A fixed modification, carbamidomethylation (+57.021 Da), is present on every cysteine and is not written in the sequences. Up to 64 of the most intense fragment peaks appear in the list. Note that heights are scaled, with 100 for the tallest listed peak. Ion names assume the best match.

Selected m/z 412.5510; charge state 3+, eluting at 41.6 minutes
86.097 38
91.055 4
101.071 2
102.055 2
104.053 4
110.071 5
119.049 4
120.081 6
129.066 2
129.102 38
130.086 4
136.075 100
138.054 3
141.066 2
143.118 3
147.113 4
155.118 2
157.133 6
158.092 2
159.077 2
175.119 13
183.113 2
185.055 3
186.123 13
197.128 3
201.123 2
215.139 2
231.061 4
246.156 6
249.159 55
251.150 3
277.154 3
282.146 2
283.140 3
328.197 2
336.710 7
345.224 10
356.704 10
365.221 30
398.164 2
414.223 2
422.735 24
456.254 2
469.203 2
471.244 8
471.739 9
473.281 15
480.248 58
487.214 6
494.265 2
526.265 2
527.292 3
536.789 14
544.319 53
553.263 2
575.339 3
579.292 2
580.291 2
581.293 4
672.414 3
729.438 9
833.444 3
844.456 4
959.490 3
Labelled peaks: 86.10 = imm(L/I), 101.07 = imm(Q), 136.08 = imm(Y), 158.09 = y1-NH3, 175.12 = y1, 186.12 = internal-GK, 231.06 = internal-DD, 249.16 = a2, 277.15 = b2, 328.20 = y3-NH3, 336.71 = y6^2+, 345.22 = y3, 356.70 = y7-NH3^2+, 365.22 = y7^2+, 414.22 = y8-NH3^2+, 422.74 = y8^2+, 456.25 = y4-NH3, 471.24 = y9-H2O^2+, 471.74 = y9-NH3^2+, 473.28 = y4, 480.25 = y9^2+, 527.29 = y5-NH3, 536.79 = y10^2+, 544.32 = y5, 672.41 = y6, 729.44 = y7, 844.46 = y8, 959.49 = y9
Top candidate: YIDDGKAQGIR
Reliability: 99%
Elemental formula: C53H86N16O18 | Mass error: +0.5 ppm | Matched intensity: 77% | Protein match: Adenylyl-sulfate reductase subunit alpha (aprA, A0A9E4N5I0) | Location: 444-454 | Residues whose order the peaks leave open: G9-I10

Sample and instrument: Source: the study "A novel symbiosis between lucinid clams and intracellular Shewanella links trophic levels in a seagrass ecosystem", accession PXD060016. Recorded for this sample: organism: Loripes orbiculatus with symbionts (Candidatus Thiodiazotropha taylori, Shewanella sp.); material: gill tissue; setting: intertidal seagrass sediment. The peptides result from digestion with trypsin. Data were collected with HCD fragmentation on Q Exactive HF.